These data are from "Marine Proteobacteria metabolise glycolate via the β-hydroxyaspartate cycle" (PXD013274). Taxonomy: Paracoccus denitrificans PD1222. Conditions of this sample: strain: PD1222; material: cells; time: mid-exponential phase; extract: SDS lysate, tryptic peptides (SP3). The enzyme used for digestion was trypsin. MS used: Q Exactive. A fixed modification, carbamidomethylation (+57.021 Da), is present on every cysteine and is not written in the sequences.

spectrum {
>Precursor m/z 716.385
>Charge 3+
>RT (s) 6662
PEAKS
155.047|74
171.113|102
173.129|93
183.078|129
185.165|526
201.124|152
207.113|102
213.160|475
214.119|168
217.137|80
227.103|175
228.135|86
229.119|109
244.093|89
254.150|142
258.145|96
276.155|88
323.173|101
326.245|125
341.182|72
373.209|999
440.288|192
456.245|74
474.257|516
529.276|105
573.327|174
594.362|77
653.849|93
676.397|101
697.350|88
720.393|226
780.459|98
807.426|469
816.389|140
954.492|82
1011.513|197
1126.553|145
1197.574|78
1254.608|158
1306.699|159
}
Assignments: 171.113 internal LG, 173.129 internal SL-CO, 185.165 a2, 201.124 internal SL, 213.160 b2, 227.103 internal PE, 228.135 internal LN, 229.119 y4-NH3++, 244.093 internal GAD, 254.150 internal PGV, 258.145 y2-H2O, 276.155 y2, 326.245 b3, 341.182 internal PGVS, 373.209 y3, 440.288 b4, 456.245 y4-H2O, 474.257 y4, 573.327 y5, 594.362 b6, 676.397 b7-NH3, 720.393 y6, 780.459 b8, 807.426 y7, 954.492 y8, 1011.513 y9, 1126.553 y10, 1197.574 y11, 1254.608 y12
Peptide: VILNPGVSLGADGFSFVTPEK (high, 99%)
PTMs: none | Formula: C99H155N23O30 | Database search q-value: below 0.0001 | From protein: UDP-3-O-acylglucosamine N-acyltransferase (lpxD, A1B1F2) | Position in protein: 169-189 | Organism: Paracoccus denitrificans | Precursor neutral mass: 2146.133 Da